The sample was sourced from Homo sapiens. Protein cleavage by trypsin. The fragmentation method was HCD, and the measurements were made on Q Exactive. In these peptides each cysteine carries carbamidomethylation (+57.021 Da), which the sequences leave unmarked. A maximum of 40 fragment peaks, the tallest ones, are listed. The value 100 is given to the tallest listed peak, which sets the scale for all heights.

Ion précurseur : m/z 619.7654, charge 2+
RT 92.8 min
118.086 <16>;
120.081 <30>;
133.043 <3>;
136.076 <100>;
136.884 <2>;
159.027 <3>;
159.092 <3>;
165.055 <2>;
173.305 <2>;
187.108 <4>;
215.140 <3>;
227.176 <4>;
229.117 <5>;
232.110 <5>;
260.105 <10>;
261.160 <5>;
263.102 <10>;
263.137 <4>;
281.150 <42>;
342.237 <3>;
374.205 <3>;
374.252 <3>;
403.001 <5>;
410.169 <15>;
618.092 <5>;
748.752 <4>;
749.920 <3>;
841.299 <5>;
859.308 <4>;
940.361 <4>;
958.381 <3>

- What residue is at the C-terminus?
  Valine, i.e. V.

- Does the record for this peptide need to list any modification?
  Modifications to report: none.

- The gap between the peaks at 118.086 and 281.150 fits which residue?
  A residue mass of 163.063, that of tyrosine (Y), matches the observed gap of 163.064.

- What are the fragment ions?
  [(118.09, "y1 +V"), (281.15, "y2 +Y"), (263.10, "b2 +FD"), (410.17, "b3 +F"), (859.31, "b7"), (958.38, "b8 +V"), (263.14, "y2-H2O"), (841.30, "b7-H2O"), (940.36, "b8-H2O"), (232.11, "internal-CV-CO"), (260.11, "internal-CV"), (120.08, "immonium F"), (133.04, "immonium C(cam)"), (136.08, "immonium Y")]

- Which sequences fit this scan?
  FDFMGTCVYV
Estimated confidence: confident, 99%

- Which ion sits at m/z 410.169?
  The ion observed at m/z 410.169 is b3. It represents the first 3 residues (FDF), charge 1+.

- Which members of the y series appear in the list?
  y1 and y2.

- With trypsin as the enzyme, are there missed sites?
  No missed sites.

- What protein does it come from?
  IgGFc-binding protein (FCGBP, Q9Y6R7), residues 1268 to 1277.